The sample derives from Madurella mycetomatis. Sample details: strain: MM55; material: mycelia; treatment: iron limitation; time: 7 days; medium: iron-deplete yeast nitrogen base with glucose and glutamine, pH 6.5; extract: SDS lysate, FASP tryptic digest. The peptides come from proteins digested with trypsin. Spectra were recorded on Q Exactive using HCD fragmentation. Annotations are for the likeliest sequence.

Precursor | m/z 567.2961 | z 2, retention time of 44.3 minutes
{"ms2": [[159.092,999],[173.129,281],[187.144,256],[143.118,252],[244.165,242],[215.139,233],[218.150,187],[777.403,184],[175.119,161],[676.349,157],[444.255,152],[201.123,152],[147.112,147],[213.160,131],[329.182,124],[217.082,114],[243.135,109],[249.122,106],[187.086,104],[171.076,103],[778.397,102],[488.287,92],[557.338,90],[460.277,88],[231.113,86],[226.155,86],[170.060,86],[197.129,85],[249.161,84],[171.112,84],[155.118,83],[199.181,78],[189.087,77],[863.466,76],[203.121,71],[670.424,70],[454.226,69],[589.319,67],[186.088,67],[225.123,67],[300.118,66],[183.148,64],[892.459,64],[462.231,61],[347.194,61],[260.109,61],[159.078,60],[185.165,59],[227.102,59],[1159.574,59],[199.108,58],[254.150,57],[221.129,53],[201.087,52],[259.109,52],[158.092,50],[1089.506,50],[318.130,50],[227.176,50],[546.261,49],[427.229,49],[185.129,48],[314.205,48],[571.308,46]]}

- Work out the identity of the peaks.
  147.112 = y1 +K, 218.150 = y2 +A, 347.194 = y3 +E, 460.277 = y4 +L, 589.319 = y5 +E, 676.349 = y6 +S, 777.403 = y7 +T, 171.112 = b2 +GL, 201.123 = y2-NH3, 329.182 = y3-H2O, 571.308 = y5-H2O, 143.118 = a2, 300.118 = TSE-H2O internal, 318.130 = TSE internal, 159.092 = W immonium

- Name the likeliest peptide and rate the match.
  1. GLWTSELEAK [almost certain, 99%]